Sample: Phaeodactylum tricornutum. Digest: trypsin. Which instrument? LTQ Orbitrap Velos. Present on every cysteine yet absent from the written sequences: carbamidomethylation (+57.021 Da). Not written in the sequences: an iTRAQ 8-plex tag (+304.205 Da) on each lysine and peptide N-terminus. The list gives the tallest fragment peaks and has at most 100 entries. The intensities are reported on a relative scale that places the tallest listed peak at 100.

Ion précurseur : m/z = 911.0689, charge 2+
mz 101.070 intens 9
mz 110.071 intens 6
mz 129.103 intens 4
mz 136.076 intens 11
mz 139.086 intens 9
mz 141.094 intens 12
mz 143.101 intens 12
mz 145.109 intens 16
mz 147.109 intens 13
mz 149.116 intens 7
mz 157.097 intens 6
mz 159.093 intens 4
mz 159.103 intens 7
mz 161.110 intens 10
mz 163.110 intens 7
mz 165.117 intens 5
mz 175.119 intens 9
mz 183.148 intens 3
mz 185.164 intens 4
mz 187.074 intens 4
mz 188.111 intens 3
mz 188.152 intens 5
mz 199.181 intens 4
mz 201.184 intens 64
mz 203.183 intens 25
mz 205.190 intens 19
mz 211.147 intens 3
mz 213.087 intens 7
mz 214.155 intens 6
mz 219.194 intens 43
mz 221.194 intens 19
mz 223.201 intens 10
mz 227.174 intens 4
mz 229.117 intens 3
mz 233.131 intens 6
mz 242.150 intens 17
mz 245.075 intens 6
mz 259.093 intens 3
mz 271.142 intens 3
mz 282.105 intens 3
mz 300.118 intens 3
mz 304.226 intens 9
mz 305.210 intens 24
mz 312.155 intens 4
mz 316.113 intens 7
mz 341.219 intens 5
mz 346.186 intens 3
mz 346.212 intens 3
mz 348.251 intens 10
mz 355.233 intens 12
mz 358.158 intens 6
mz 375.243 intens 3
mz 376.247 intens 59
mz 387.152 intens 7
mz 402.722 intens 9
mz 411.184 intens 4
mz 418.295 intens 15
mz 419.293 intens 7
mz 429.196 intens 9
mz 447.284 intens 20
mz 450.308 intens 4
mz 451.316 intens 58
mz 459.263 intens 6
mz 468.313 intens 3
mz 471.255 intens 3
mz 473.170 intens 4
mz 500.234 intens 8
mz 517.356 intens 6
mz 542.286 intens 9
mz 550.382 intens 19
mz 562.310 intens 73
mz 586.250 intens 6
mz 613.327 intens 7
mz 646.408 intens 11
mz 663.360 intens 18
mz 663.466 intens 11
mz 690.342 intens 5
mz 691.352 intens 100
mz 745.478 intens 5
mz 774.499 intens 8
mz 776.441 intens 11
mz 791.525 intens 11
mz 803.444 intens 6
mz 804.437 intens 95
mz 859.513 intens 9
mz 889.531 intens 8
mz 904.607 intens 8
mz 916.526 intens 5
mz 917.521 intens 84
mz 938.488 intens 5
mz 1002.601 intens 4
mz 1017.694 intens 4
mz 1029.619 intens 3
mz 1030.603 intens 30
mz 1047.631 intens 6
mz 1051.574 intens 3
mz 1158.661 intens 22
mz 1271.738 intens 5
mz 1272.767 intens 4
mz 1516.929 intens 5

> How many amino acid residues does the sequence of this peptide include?
11 amino acid residues.

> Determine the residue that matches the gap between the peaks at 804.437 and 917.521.
It works out to 113.084, which fits leucine or isoleucine (L/I) (residue mass 113.084).

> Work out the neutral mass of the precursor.
1820.123 Da, i.e. (m/z − 1.00728) × 2.

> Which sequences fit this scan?
AADEILIQLVK (99%)

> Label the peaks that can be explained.
101.070 immonium Q | 199.181 internal IL-CO | 214.155 internal IQ-CO | 227.174 internal IL | 242.150 internal IQ | 245.075 internal DE | 305.210 cleaved tag | 316.113 internal ADE | 341.219 internal QLV | 348.251 a_1 | 355.233 internal LIQ | 358.158 internal DEI | 376.247 b_1 | 419.293 a_2 | 429.196 internal ADEI | 447.284 b_2 | 451.316 y_1 | 468.313 internal ILIQ | 550.382 y_2 | 562.310 b_3 | 663.360 a_4 | 663.466 y_3 | 691.352 b_4 | 774.499 y_4-NH3 | 776.441 a_5 | 791.525 y_4 | 804.437 b_5 | 904.607 y_5 | 917.521 b_6 | 1002.601 a_7 | 1017.694 y_6 | 1030.603 b_7 | 1158.661 b_8 | 1271.738 b_9

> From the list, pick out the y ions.
y1, y2, y3, y4, y5 and y6.

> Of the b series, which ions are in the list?
b1, b2, b3, b4, b5, b6, b7, b8 and b9.

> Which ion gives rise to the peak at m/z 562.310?
Peak m/z 562.310 -> b_3: the first 3 residues (AAD), charge 1+.

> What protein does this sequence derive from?
isoleucine--tRNA ligase (PTTT1_LOCUS22731, A0A8J9X4S7), residues 347 to 357.